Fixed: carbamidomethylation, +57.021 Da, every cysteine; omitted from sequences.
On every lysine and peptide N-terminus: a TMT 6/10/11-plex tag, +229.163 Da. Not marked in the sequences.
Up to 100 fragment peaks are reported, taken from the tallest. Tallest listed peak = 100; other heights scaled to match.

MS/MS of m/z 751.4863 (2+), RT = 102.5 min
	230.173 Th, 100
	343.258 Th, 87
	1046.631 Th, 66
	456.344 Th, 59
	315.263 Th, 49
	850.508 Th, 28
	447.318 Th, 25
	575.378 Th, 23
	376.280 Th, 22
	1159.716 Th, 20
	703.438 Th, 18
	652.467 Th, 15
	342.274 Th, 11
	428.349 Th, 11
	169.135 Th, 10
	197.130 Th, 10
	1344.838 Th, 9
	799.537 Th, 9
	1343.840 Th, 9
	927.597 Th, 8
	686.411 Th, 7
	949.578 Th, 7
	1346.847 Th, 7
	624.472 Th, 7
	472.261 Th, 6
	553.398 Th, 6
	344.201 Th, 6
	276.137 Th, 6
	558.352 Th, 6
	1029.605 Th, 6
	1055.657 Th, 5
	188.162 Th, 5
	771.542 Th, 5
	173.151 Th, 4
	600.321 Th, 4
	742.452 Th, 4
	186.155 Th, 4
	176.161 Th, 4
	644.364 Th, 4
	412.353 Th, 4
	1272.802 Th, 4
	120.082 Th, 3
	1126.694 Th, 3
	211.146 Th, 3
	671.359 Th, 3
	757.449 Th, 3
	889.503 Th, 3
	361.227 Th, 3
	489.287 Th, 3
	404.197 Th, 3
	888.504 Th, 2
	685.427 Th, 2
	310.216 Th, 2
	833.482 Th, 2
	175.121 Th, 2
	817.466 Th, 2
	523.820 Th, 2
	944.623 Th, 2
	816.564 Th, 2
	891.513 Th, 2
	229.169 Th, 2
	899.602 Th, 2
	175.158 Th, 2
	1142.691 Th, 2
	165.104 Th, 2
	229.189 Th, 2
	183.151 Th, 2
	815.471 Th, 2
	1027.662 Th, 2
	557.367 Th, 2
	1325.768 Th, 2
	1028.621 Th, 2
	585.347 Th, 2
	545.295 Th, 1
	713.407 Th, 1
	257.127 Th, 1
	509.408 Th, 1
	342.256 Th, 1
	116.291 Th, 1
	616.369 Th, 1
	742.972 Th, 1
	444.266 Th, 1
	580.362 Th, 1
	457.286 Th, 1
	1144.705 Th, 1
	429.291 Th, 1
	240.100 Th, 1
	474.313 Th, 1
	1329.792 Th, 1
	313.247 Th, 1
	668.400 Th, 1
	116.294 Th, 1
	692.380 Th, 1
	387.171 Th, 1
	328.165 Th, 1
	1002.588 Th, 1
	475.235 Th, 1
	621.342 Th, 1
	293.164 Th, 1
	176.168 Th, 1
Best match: ILPVFQQAK (prob. 99%)
Monoisotopic mass: 1500.9434 Da
Precursor error: +9.8 ppm
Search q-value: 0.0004
Protein match: Band 7 protein (Dhaf_3314, B8G2I2)
Location: 66-74
Peptide ends: one end was not made by the enzyme
Residues whose order the peaks leave open: none
Interpreted peaks:
| m/z | ion |
|---|---|
| 120.08 | immonium F |
| 169.14 | PV-CO internal |
| 183.15 | LP-CO internal |
| 197.13 | PV internal |
| 211.15 | LP internal |
| 230.17 | whole tag |
| 257.13 | QQ internal |
| 276.14 | FQ internal |
| 310.22 | LPV internal |
| 315.26 | a1 |
| 328.17 | QQA internal |
| 343.26 | b1 |
| 344.20 | PVF internal |
| 376.28 | y1 |
| 404.20 | FQQ internal |
| 428.35 | a2 |
| 447.32 | y2 |
| 456.34 | b2 |
| 457.29 | LPVF internal |
| 472.26 | PVFQ internal |
| 475.24 | FQQA internal |
| 523.82 | y7²⁺ |
| 553.40 | b3 |
| 557.37 | y3-H2O |
| 558.35 | y3-NH3 |
| 575.38 | y3 |
| 580.36 | y8²⁺ |
| 600.32 | PVFQQ internal |
| 624.47 | a4 |
| 652.47 | b4 |
| 671.36 | PVFQQA internal |
| 685.43 | y4-H2O |
| 686.41 | y4-NH3 |
| 703.44 | y4 |
| 742.97 | prec-NH3²⁺ |
| 771.54 | a5 |
| 799.54 | b5 |
| 833.48 | y5-NH3 |
| 850.51 | y5 |
| 899.60 | a6 |
| 927.60 | b6 |
| 949.58 | y6 |
| 1027.66 | a7 |
| 1029.61 | y7-NH3 |
| 1046.63 | y7 |
| 1055.66 | b7 |
| 1126.69 | b8 |
| 1142.69 | y8-NH3 |
| 1159.72 | y8 |

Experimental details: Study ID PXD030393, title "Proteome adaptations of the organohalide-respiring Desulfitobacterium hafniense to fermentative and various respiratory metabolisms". organism=Desulfitobacterium hafniense DCB-2. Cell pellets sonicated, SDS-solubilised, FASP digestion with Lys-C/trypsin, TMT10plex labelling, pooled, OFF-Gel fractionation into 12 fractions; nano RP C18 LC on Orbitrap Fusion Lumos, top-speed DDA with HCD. Conditions of this sample: strain: DCB-2; material: cells; extract: OFF-Gel peptide fraction; fraction: 12. Protease used: trypsin. The fragmentation method was HCD, and the measurements were made on Orbitrap Fusion Lumos.